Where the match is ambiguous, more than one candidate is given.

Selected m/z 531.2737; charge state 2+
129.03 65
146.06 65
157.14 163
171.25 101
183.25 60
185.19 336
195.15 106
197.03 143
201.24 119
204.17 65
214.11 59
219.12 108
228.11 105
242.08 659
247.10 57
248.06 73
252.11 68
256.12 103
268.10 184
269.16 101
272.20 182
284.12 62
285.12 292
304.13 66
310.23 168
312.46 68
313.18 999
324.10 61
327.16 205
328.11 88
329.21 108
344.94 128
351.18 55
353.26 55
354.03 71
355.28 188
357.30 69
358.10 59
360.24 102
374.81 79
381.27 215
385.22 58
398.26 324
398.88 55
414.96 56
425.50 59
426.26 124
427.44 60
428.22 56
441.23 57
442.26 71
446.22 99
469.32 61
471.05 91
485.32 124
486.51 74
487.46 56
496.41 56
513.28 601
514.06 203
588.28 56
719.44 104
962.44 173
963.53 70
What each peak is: y5+ 588.28; y6+ 719.44; y6++ 360.24; y9+ 962.44; b2+ 157.14; b3+ 228.11; y2-NH3+ 272.20; y3-NH3+ 385.22; a2+ 129.03; a5+ 446.22; y9+ isotope 963.53
Call: VGADMSVINR (confidence 0.90)
Formula: C43H76N14O15S; Calculated mass: 1060.5335 Da; Explained intensity: 13%; Bonds covered: 5 of 9; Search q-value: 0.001; Precursor neutral mass: 1060.533 Da

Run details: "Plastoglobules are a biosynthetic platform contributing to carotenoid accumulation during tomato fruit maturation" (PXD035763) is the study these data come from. The sample material stems from Solanum lycopersicum. Plastoglobules were isolated from chloroplasts of mature green tomato fruit and chromoplasts of ripe red fruit. Their proteomes were compared to test whether chromoplast plastoglobules act as a carotenoid biosynthesis platform. Two independent biological replicates were analysed per plastid type. Sample conditions: strain: Micro-Tom; material: fruit plastoglobules. Digestion enzyme: trypsin. The instrument used was Orbitrap Exploris 480. Expect fragment mass errors of up to 0.5 m/z.